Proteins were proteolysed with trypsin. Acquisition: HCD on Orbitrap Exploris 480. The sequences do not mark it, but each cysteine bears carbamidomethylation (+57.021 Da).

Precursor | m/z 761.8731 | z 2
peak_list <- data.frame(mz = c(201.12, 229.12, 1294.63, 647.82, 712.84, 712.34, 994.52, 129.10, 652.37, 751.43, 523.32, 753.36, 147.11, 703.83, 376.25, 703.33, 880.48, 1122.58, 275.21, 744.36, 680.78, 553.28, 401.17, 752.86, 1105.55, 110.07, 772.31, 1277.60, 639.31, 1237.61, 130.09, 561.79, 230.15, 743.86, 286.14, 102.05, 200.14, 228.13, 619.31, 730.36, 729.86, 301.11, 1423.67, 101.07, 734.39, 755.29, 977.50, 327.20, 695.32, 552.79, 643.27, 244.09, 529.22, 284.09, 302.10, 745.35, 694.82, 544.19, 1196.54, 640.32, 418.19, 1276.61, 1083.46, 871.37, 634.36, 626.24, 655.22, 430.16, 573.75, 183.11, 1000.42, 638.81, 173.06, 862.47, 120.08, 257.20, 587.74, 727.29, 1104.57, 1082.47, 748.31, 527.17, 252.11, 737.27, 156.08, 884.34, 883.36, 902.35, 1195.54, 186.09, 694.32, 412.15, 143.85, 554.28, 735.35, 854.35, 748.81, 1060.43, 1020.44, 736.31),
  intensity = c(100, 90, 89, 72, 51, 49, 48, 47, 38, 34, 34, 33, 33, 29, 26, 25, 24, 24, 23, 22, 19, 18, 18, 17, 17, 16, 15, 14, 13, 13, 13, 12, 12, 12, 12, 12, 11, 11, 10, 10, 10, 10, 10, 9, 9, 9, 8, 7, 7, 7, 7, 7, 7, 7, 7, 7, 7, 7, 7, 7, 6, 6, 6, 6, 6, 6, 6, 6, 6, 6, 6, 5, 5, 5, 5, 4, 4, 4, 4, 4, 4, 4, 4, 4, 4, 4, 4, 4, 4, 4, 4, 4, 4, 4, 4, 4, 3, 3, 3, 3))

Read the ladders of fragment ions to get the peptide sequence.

The neutral mass of the precursor (m/z 761.8731, 2+) is 1521.732 Da.

y fragments, read from the C-terminus, starting with one water and one proton (19.018):
y1 147.11: +128.09 = K
y2 275.21: +128.10 = K
y3 376.25: +101.04 = T
y4 523.32: +147.07 = F
y5 652.37: +129.05 = E
y6 751.43: +99.06 = V
y7 880.48: +129.05 = E
y8 994.52: +114.04 = N
y9 1122.58: +128.06 = Q
y10 1237.61: +115.03 = D
y11 1294.63: +57.02 = G
y12 1423.67: +129.04 = E
How far from the last y ion to MH+? 99.07 = V

The b-ion series, read from the N-terminus, with a start of 1.007 (one proton):
b2 229.12: +228.11 = a mass that would fit D + L/I, or E + V, or M + P
b3 286.14: +57.02 = G
b4 401.17: +115.03 = D
b5 529.22: +128.05 = Q
b6 643.27: +114.05 = N
b7 772.31: +129.04 = E
b8 871.37: +99.06 = V
b9 1000.42: +129.05 = E

The matched peptide reads VEGDQNEVEFTKK and has a calculated mass of 1521.731 Da.

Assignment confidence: confident, 99%
Peak labels: 101.07 = Imm-Q, 102.05 = Imm-E, 120.08 = Imm-F, 129.10 = y1-H2O, 130.09 = y1-NH3, 147.11 = y1, 173.06 = int. GD, 201.12 = a2, 229.12 = b2, 230.15 = int. TK, 244.09 = int. DQ, 257.20 = y2-H2O, 275.21 = y2, 284.09 = int. EGD-H2O, 286.14 = b3, 301.11 = int. GDQ, 302.10 = int. EGD, 376.25 = y3, 401.17 = b4, 430.16 = int. EGDQ, 523.32 = y4, 529.22 = b5, 552.79 = y9-H2O++, 553.28 = y9-NH3++, 561.79 = y9++, 619.31 = y10++, 626.24 = b6-NH3, 634.36 = y5-H2O, 638.81 = y11-H2O++, 639.31 = y11-NH3++, 643.27 = b6, 647.82 = y11++, 652.37 = y5, 703.33 = y12-H2O++, 703.83 = y12-NH3++, 712.34 = y12++, 712.84 = y12++ M+1, 751.43 = y6, 752.86 = p-H2O++, 753.36 = p-NH3++, 755.29 = b7-NH3, 772.31 = b7, 854.35 = b8-NH3, 862.47 = y7-H2O, 871.37 = b8, 880.48 = y7, 977.50 = y8-NH3, 994.52 = y8, 1000.42 = b9, 1104.57 = y9-H2O, 1105.55 = y9-NH3, 1122.58 = y9, 1237.61 = y10, 1276.61 = y11-H2O, 1277.60 = y11-NH3, 1294.63 = y11, 1423.67 = y12